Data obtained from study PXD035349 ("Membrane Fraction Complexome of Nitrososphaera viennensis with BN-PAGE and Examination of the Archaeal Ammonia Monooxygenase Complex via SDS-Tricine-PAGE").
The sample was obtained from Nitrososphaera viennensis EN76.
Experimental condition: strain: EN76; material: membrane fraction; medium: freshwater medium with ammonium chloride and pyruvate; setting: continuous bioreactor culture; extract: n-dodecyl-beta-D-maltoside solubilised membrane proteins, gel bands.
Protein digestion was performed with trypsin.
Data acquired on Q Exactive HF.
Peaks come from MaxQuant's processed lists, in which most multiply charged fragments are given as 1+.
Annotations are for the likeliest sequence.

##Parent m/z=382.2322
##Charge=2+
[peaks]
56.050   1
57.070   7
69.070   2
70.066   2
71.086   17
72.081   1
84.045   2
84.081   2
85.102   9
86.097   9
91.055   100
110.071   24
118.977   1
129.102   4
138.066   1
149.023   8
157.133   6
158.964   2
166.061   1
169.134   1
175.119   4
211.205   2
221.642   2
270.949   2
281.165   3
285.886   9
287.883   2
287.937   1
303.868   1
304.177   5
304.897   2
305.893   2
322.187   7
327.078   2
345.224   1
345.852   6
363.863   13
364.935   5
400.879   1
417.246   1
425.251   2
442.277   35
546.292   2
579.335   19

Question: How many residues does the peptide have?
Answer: Peptide length = 7 residues.

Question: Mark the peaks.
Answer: y4 442.277; imm. H 110.071; y5 579.335; imm. L/I 86.097; b3 322.187; a2 157.133; b3-H2O 304.177; y1 175.119; y4^2 221.642; y4-NH3 425.251; imm. P 70.066; imm. V 72.081; y3 345.224

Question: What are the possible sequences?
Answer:
  AIHPVAR (0.90)

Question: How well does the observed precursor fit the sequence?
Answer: theoretical_mz=382.2323; error=-0.3 ppm.

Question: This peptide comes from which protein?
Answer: Putative chaperonin Hsp60/Cpn60/TCP-1 (NVIE_014730, A0A060HGG3), residues 76 to 82.

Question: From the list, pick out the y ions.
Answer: y1, y3, y4 and y5.